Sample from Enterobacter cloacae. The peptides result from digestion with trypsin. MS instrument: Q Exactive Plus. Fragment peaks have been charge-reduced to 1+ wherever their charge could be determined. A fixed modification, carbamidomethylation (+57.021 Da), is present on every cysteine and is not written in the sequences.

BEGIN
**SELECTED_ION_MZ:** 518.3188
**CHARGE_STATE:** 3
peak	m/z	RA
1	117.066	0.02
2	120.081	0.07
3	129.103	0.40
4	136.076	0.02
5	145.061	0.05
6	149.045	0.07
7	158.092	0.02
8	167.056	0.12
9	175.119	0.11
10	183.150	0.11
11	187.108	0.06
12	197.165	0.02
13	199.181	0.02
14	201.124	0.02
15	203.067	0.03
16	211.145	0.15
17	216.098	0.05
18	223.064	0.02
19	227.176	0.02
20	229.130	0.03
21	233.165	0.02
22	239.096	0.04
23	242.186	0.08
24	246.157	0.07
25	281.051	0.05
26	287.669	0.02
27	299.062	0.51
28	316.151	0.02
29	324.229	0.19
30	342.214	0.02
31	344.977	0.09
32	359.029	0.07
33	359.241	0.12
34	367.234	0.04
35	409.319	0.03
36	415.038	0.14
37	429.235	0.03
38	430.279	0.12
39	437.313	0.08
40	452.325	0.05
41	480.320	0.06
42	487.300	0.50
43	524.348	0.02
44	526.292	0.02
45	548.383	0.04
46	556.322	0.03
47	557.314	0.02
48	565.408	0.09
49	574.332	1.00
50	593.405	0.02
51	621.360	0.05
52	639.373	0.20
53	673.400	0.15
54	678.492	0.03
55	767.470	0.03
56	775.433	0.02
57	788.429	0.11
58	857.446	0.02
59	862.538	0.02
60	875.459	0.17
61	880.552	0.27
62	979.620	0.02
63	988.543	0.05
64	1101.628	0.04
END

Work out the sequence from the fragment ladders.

With m/z 518.3188 and charge 3+, the precursor has a neutral mass of 1551.935 Da.

y series, read from the C-terminus, starting from water plus a proton (19.018):
y1 175.119: +156.101 = R
y2 246.157: +71.038 = A
y3 359.241: +113.084 = L/I
y4 430.279: +71.038 = A
y5 487.300: +57.021 = G
y6 574.332: +87.032 = S
y7 673.400: +99.068 = V
y8 788.429: +115.029 = D
y9 875.459: +87.030 = S
y10 988.543: +113.084 = L/I
y11 1101.628: +113.085 = L/I
Last y -> MH+ (whole peptide): 451.31 = an open gap

b series, read from the N-terminus, beginning at a proton (1.007):
b2 242.186: +241.179 = a gap consistent with K + L/I
b4 452.325: +210.139 = a gap consistent with L/I + P
b5 565.408: +113.083 = L/I
b6 678.492: +113.084 = L/I
b8 880.552: +202.060 = a gap consistent with A + M, or D + S
b9 979.620: +99.068 = V

That gives [241.179 Da][210.139 Da]LLSDVSGALAR; these steps do not settle the rest. I and L are not distinguished.

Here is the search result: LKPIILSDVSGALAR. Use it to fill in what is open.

241.179 Da is LK, whose residues add up to 241.179.
210.139 Da is PI, whose residues add up to 210.137.
The whole peptide comes to 1551.935 Da, against 1551.935 measured.

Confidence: very high, 98%
Interpreted peaks: 175.119 -> y1, 246.157 -> y2, 359.241 -> y3, 430.279 -> y4, 487.300 -> y5, 574.332 -> y6, 287.669 -> y6(2+), 673.400 -> y7, 788.429 -> y8, 875.459 -> y9, 988.543 -> y10, 1101.628 -> y11, 242.186 -> b2, 452.325 -> b4, 565.408 -> b5, 678.492 -> b6, 880.552 -> b8, 979.620 -> b9, 158.092 -> y1-NH3, 229.130 -> y2-NH3, 342.214 -> y3-NH3, 556.322 -> y6-H2O, 857.446 -> y9-H2O, 548.383 -> b5-NH3, 862.538 -> b8-H2O, 117.066 -> SG-CO internal, 145.061 -> SG internal, 183.150 -> PI-CO internal, 187.108 -> VS internal, 199.181 -> II-CO internal, 201.124 -> LS internal, 203.067 -> SD internal, 211.145 -> PI internal, 216.098 -> SGA internal, 227.176 -> II internal, 316.151 -> LSD internal, 324.229 -> PII internal, 429.235 -> ILSD internal, 437.313 -> PIIL internal, 524.348 -> PIILS internal, 639.373 -> PIILSD internal